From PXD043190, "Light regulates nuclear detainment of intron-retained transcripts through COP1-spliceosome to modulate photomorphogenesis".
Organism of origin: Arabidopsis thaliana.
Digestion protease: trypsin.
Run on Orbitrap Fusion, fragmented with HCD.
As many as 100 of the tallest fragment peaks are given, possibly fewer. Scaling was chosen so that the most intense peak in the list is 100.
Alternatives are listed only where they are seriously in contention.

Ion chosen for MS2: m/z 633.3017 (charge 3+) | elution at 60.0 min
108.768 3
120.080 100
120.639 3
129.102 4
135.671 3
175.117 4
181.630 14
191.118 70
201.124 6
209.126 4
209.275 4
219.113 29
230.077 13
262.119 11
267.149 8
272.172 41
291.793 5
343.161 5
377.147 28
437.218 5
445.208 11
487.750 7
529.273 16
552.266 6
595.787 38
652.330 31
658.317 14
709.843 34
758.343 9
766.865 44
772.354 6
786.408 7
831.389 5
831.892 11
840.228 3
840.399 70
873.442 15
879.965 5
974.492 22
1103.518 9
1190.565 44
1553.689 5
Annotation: {"175.12": "y1+", "272.17": "y2+", "529.27": "y4+", "658.32": "y5+", "786.41": "y6+", "873.44": "y7+", "974.49": "y8+", "487.75": "y8++", "552.27": "y9++", "1190.57": "y10+", "595.79": "y10++", "652.33": "y11++", "709.84": "y12++", "766.87": "y13++", "840.40": "y14++", "219.11": "b2+", "831.39": "y14-H2O++", "831.89": "y14-NH3++", "191.12": "a2+", "201.12": "internal IS", "230.08": "internal ND", "262.12": "internal FN", "343.16": "internal NDI", "377.15": "internal FND", "120.08": "F immonium"}
Best candidate: AFFNDISETSKEQEPR
Match probability: 0.99
PTMs: none
Calculated mass: 1896.8854 Da
Explained intensity: 87%
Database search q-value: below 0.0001
Measured neutral mass: 1896.883 Da